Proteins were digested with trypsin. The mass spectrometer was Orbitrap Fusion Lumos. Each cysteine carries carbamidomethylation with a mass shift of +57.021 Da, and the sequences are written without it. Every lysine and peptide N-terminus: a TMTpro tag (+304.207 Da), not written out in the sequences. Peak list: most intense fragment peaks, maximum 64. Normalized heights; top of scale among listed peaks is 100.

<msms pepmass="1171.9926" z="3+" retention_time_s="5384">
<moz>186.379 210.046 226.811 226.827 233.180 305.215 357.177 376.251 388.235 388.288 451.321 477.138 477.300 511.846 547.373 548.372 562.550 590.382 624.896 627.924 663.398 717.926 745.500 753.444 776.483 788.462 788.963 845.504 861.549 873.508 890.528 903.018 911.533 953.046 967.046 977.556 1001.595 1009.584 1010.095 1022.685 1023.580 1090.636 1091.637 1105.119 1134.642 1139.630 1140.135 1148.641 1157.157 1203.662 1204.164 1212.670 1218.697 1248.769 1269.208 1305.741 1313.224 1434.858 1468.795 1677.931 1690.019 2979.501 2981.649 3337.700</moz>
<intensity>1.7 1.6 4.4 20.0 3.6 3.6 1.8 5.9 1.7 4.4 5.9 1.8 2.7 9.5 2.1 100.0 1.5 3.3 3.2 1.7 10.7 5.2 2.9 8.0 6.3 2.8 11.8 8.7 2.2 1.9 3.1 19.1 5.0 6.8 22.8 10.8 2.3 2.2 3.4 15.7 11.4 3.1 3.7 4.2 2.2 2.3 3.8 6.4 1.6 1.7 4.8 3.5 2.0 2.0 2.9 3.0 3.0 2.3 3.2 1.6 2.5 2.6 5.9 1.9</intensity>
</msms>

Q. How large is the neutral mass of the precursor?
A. 3512.956 Da, where the mass equals 3 times (m/z − 1.00728).

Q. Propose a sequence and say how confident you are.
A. ATLKPEGQ(+0.98)AALDQLYSQLSNLDPK (95%)

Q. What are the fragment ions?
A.
m/z 305.215: cleaved tag
m/z 357.177: internal-LDQ
m/z 376.251: b1
m/z 451.321: y1
m/z 477.300: b2
m/z 511.846: b4 2+
m/z 548.372: y2
m/z 590.382: b3
m/z 624.896: b6 2+
m/z 663.398: y3
m/z 717.926: b8 2+
m/z 753.444: b9 2+
m/z 776.483: y4
m/z 788.963: b10 2+
m/z 845.504: b11 2+
m/z 873.508: y5-NH3
m/z 890.528: y5
m/z 903.018: b12 2+
m/z 967.046: b13 2+
m/z 977.556: y6
m/z 1022.685: b4
m/z 1023.580: b14 2+
m/z 1090.636: y7
m/z 1091.637: y7 isotope
m/z 1105.119: b15 2+
m/z 1139.630: b16-H2O 2+
m/z 1140.135: b16-NH3 2+
m/z 1148.641: b16 2+
m/z 1203.662: b17-H2O 2+
m/z 1204.164: b17-NH3 2+
m/z 1212.670: b17 2+
m/z 1218.697: y8
m/z 1248.769: b6
m/z 1269.208: b18 2+
m/z 1305.741: y9
m/z 1434.858: b8
m/z 1468.795: y10

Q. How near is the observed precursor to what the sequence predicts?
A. The calculated m/z equals 1171.9922; accordingly, the error equals +0.3 ppm.

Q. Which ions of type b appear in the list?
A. b1, b2, b3, b4, b6, b8, b9, b10, b11, b12, b13, b14, b15, b16, b17 and b18.